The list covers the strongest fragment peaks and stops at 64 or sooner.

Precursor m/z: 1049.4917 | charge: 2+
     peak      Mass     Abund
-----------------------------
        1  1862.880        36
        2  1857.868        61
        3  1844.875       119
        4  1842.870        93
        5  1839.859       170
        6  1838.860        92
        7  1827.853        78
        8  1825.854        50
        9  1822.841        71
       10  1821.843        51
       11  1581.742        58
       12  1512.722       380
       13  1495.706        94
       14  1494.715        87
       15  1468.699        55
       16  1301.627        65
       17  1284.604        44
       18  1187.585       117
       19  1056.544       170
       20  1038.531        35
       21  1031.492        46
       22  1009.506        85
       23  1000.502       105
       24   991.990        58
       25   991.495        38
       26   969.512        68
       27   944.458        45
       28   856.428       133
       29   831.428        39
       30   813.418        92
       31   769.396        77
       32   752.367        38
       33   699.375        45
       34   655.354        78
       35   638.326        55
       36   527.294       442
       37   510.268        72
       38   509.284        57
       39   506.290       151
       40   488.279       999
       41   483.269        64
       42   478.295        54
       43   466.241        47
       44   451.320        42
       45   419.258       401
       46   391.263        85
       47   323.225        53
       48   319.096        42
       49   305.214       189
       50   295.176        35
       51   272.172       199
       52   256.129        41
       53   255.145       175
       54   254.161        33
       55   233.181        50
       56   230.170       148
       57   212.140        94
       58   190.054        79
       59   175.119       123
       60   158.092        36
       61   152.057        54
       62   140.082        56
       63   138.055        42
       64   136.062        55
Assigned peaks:
175.119	y1
272.172	y2
527.294	y5
655.354	y6
769.396	y7
856.428	y8
969.512	y9
1056.544	y10
1187.585	y11
1301.627	y12
1512.722	y14
419.258	b1
158.092	y1-NH3
254.161	y2-H2O
255.145	y2-NH3
509.284	y5-H2O
510.268	y5-NH3
638.326	y6-NH3
752.367	y7-NH3
1038.531	y10-H2O
1284.604	y12-NH3
1494.715	y14-H2O
1495.706	y14-NH3
1581.742	y15-H3PO4
488.279	b2-H3PO4
699.375	b4-H3PO4
813.418	b5-H3PO4
944.458	b6-H3PO4
1031.492	b7-H3PO4
391.263	a1
1000.502	prec-H3PO4^2
256.129	int(PGT)
305.214	cleaved tag
Rank 1: [TMTpro]-NS[Phospho]PNNMSLSNQPGTPR, 0.99
Modifications: a TMTpro tag on the N-terminus and phosphorylation on S2; Formula: C76[13C]7H138N25[15N]2O32PS; Theoretical neutral mass: 2096.9635 Da; Error: +2.5 ppm; Matched intensity: 68%; Bond coverage: 12 of 15; Source protein: Single-stranded DNA-binding protein 2 (Ssbp2, Q9CYZ8)

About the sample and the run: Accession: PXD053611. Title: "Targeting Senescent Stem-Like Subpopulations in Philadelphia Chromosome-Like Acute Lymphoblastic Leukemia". The sample analysed here came from Mus musculus. The study looks for mechanisms of therapeutic escape in CRLF2-rearranged Ph-like acute lymphoblastic leukemia patient-derived xenografts treated in vivo with the JAK inhibitor ruxolitinib. Leukemia cells harvested at five treatment timepoints from two xenograft models were combined in one TMT16 phosphoproteomics pool. The pool was fractionated, and each run is one fraction. Conditions of this sample: run type: fraction series; material: leukemia cells from xenograft; health: CRLF2-rearranged Ph-like B-cell acute lymphoblastic leukemia; treatment: ruxolitinib in vivo; extract: TiO2 phosphopeptide enrichment; mixed channels: ruxolitinib 0, 3, 7, 28, 56 days in two xenograft models; fraction: 13. Proteolysis was carried out with trypsin. Fragmentation: HCD; instrument: Q Exactive HF.